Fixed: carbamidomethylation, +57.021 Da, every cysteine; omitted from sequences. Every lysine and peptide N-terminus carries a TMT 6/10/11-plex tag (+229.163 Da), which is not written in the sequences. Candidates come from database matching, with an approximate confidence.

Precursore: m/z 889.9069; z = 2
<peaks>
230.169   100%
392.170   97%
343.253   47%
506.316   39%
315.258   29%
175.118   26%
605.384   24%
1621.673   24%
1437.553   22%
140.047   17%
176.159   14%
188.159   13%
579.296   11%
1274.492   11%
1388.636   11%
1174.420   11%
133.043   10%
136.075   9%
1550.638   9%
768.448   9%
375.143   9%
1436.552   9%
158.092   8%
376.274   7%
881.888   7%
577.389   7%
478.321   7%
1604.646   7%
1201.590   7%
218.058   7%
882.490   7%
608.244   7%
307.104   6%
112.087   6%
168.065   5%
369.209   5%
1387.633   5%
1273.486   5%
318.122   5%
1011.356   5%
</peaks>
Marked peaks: 175.118 (y1), 392.170 (y3), 608.244 (y5), 1011.356 (y8), 1174.420 (y9), 1273.486 (y10), 1436.552 (y11), 343.253 (b1), 506.316 (b2), 605.384 (b3), 768.448 (b4), 882.490 (b5), 1387.633 (b9), 158.092 (y1-NH3), 318.122 (y2-NH3), 375.143 (y3-NH3), 315.258 (a1), 478.321 (a2), 577.389 (a3), 218.058 (int(GC)), 112.087 (immonium R-NH3), 133.043 (immonium C(cam)), 136.075 (immonium Y), 230.169 (cleaved tag)
Rank 1: LYVYNCETDGCR
Confidence: 99%
Modified residues: only the fixed ones
Elemental formula: C72[13C]4H116N19[15N]O25S2
Monoisotopic mass: 1777.7966 Da
Bond coverage: 8 of 11
From protein: PDZ GRASP-type domain-containing protein (NEMVEDRAFT_v1g80798, A7RGG6)
Neutral mass: 1777.799 Da
Residues whose order the peaks leave open: C6-E7, T8-D9, G10-C11

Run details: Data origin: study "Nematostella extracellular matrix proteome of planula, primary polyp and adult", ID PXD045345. Organism(s): Nematostella vectensis. Conditions of this sample: material: decellularized mesoglea (extracellular matrix). The enzyme used for digestion was trypsin. Run on Q Exactive.